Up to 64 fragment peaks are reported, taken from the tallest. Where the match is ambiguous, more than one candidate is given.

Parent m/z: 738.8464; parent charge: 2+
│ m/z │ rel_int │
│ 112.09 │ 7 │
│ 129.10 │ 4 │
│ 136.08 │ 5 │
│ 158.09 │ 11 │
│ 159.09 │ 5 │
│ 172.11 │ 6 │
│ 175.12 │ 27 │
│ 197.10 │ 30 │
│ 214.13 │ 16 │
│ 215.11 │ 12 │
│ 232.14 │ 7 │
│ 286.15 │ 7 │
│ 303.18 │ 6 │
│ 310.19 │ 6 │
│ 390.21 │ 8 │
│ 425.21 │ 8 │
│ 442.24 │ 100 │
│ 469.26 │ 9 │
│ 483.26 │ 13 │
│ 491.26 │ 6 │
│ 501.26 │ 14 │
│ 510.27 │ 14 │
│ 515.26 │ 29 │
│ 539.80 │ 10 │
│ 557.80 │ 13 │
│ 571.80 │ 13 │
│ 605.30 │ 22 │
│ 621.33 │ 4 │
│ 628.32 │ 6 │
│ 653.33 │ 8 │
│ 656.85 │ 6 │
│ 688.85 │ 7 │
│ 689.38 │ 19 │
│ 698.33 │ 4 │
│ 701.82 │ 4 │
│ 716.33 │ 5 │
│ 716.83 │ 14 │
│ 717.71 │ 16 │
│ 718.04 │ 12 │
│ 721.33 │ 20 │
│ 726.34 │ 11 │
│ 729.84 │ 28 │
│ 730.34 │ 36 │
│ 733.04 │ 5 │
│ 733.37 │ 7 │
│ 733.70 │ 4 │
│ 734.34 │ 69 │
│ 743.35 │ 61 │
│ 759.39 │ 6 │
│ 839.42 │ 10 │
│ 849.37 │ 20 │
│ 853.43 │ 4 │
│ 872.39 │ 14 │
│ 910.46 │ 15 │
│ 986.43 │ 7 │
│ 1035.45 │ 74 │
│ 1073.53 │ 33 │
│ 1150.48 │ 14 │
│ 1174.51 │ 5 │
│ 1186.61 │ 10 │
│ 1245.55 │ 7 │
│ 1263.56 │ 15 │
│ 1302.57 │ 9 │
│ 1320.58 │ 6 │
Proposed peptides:
1) GRLDWDENTSAGR: confident
Modifications: none; Taxon: Homo sapiens; Neutral mass: 1475.678 Da; Residues the ladder does not order: G1-R2
Identified fragments:
112.09	immonium R-17
158.09	y1-17
159.09	immonium W
175.12	y1
197.10	b2-17
214.13	b2
215.11	y2-17
232.14	y2
286.15	y3-17
303.18	y3
310.19	b3-17
390.21	y4
425.21	b4-17
442.24	b4
491.26	y5
605.30	y6
628.32	b5
701.82	y12-17^2
716.33	y7-18
729.84	p-18^2
730.34	p-17^2
734.34	y7
743.35	b6
849.37	y8
872.39	b7
986.43	b8
1035.45	y9
1150.48	y10
1174.51	b10
1245.55	b11
1263.56	y11
1302.57	b12

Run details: Source organism: Homo sapiens. The sample: strain: HEK293T; material: cells; treatment: MAGED2 wild type bait; genotype: MAGED2 wild type. The protease here was trypsin. Dissociation method: HCD.